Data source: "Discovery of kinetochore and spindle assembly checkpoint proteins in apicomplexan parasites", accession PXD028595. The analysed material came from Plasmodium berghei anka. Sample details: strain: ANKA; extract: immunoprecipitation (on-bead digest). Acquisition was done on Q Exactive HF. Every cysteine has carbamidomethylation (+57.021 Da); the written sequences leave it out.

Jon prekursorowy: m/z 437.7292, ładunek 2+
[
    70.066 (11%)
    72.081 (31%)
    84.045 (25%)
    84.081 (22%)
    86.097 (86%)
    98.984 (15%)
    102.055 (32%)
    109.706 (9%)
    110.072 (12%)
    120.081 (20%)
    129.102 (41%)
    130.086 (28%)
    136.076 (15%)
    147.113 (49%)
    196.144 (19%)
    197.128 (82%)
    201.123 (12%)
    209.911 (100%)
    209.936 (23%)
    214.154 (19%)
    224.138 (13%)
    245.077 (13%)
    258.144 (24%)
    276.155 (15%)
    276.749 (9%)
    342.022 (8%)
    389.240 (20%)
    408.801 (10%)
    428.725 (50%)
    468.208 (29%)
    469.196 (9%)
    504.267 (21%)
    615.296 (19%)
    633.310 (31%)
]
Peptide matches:
1) LQEN(+0.98)IEK [0.75]
2) QLEN(+0.98)IEK [0.20]
Two adjacent residues could be the other way round.
Marked peaks under the best match:
y1: 147.113
y2: 276.155
y3: 389.240
y4: 504.267
y5: 633.310
y1-H2O: 129.102
y1-NH3: 130.086
y2-H2O: 258.144
y5-H2O: 615.296
b2-H2O: 224.138
b4-H2O: 468.208
b4-NH3: 469.196
a2: 214.154
precursor-H2O²⁺: 428.725
internal-EN(+0.98): 245.077
Imm-E-H2O: 84.045
Imm-K-NH3: 84.081
Imm-L/I: 86.097
Imm-E: 102.055